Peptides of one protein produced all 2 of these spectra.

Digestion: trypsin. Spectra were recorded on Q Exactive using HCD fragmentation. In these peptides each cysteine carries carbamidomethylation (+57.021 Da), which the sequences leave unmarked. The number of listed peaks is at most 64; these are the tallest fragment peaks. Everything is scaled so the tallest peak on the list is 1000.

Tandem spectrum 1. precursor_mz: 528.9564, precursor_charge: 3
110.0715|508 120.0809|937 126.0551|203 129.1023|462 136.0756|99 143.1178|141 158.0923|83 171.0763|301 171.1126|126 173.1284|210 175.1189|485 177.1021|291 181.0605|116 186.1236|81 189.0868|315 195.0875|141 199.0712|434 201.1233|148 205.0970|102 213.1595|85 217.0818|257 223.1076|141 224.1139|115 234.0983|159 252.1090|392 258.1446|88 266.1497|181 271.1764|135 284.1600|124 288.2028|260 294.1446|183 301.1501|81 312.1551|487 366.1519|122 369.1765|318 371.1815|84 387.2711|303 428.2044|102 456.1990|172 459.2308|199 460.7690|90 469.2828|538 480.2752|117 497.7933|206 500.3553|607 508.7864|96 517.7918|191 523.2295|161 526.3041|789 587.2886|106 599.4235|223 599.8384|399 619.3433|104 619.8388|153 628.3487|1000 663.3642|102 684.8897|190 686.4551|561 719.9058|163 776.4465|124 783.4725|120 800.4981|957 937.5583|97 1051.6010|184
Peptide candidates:
1) ESLGFGGHNSVLVLR (confidence 0.99)
Labelled peaks: 175.12 y1 | 288.20 y2 | 387.27 y3 | 500.36 y4 | 599.42 y5 | 686.46 y6 | 800.50 y7 | 937.56 y8 | 469.28 y8 2+ | 497.79 y9 2+ | 1051.60 y10 | 526.30 y10 2+ | 599.84 y11 2+ | 628.35 y12 2+ | 684.89 y13 2+ | 217.08 b2 | 158.09 y1-NH3 | 271.18 y2-NH3 | 783.47 y7-NH3 | 460.77 y8-NH3 2+ | 517.79 y10-NH3 2+ | 619.34 y12-H2O 2+ | 619.84 y12-NH3 2+ | 199.07 b2-H2O | 312.16 b3-H2O | 369.18 b4-H2O | 189.09 a2 | 143.12 int LG-CO | 171.11 int LG | 173.13 int SL-CO | 177.10 int GF-CO | 195.09 int GH | 201.12 int SL | 205.10 int GF | 213.16 int VL | 224.11 int HN-CO | 252.11 int HN | 258.14 int SLG | 301.15 int NSV | 366.15 int GGHN | 110.07 H immonium | 120.08 F immonium

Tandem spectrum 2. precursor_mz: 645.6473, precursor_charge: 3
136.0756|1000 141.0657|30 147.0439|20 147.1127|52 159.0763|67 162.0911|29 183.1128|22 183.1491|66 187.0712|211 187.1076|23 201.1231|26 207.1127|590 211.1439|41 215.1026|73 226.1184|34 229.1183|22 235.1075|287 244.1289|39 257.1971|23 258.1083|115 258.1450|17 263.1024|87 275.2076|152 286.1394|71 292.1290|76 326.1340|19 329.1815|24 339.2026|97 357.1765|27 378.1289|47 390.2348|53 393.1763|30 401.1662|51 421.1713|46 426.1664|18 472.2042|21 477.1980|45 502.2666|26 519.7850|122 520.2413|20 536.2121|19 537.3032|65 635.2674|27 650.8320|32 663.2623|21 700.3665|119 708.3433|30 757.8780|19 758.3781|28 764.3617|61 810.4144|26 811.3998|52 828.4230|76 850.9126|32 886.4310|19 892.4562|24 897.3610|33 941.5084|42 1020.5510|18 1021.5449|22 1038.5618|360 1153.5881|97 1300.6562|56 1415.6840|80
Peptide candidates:
1) YAGEVDFDPLQYFDKK (confidence 0.99)
Labelled peaks: 147.11 y1 | 275.21 y2 | 390.23 y3 | 537.30 y4 | 700.37 y5 | 828.42 y6 | 941.51 y7 | 1038.56 y8 | 519.79 y8 2+ | 1153.59 y9 | 1300.66 y10 | 650.83 y10 2+ | 1415.68 y11 | 708.34 y11 2+ | 757.88 y12 2+ | 850.91 y14 2+ | 886.43 y15 2+ | 235.11 b2 | 292.13 b3 | 421.17 b4 | 520.24 b5 | 635.27 b6 | 897.36 b8 | 257.20 y2-H2O | 187.11 y3-NH3 2+ | 810.41 y6-H2O | 811.40 y6-NH3 | 1020.55 y8-H2O | 207.11 a2 | 393.18 a4 | 159.08 int GE-CO | 183.15 int PL-CO | 187.07 int GE | 201.12 int EV-CO | 211.14 int PL | 215.10 int VD | 229.12 int EV | 244.13 int DK | 258.11 int AGE | 263.10 int DF | 286.14 int GEV | 339.20 int PLQ | 357.18 int AGEV | 378.13 int DFD | 401.17 int GEVD | 426.17 int YFD | 477.20 int VDFD | 502.27 int PLQY | 764.36 int PLQYFD | 136.08 Y immonium | 758.38 y12 2+ isotope

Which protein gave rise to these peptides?
3-oxoacyl-[acyl-carrier-protein] synthase 2 (fabF, B5Y774, Coprothermobacter proteolyticus).

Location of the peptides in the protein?
YAGEVDFDPLQYFDKK (46-61), ESLGFGGHNSVLVLR (388-402).

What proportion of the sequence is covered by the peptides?
covered=31; length=406 residues; coverage=8%